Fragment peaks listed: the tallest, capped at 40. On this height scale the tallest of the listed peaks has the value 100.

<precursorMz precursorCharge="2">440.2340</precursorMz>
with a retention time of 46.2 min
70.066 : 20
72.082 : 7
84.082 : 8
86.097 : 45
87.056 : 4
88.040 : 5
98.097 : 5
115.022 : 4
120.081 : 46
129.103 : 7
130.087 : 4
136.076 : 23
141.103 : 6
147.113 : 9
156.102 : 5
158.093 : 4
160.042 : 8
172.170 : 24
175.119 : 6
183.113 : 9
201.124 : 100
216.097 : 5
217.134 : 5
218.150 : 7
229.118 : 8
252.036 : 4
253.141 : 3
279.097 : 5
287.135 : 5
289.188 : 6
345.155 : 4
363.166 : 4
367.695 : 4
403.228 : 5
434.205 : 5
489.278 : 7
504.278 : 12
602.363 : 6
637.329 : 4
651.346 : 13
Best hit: DLFTNAAK
Estimated confidence: secure
Formula: C39H62N10O13; Theoretical neutral mass: 878.4498 Da; Cleavages seen: 6 of 7; Neutral mass: 878.453 Da; Stretches of unproven order: D1-L2
Fragment assignments:
70.066 : 20 "?"
72.082 : 7 "?"
84.082 : 8 "K-NH3 immonium"
86.097 : 45 "L/I immonium"
87.056 : 4 "N immonium"
88.040 : 5 "a1"
98.097 : 5 "?"
115.022 : 4 "?"
120.081 : 46 "F immonium"
129.103 : 7 "y1-H2O"
130.087 : 4 "y1-NH3"
136.076 : 23 "?"
141.103 : 6 "?"
147.113 : 9 "y1"
156.102 : 5 "?"
158.093 : 4 "?"
160.042 : 8 "?"
172.170 : 24 "?"
175.119 : 6 "?"
183.113 : 9 "?"
201.124 : 100 "a2"
216.097 : 5 "int. TN"
217.134 : 5 "?"
218.150 : 7 "y2"
229.118 : 8 "b2"
252.036 : 4 "?"
253.141 : 3 "?"
279.097 : 5 "?"
287.135 : 5 "int. TNA"
289.188 : 6 "y3"
345.155 : 4 "int. FTN-H2O"
363.166 : 4 "int. FTN"
367.695 : 4 "?"
403.228 : 5 "y4"
434.205 : 5 "int. FTNA"
489.278 : 7 "?"
504.278 : 12 "y5"
602.363 : 6 "?"
637.329 : 4 "?"
651.346 : 13 "y6"

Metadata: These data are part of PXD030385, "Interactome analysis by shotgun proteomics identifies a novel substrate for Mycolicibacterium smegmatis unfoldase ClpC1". Species of origin: Mycolicibacterium smegmatis MC2 155. The protein sample was treated with trypsin for digestion. For these measurements the instrument was Q Exactive.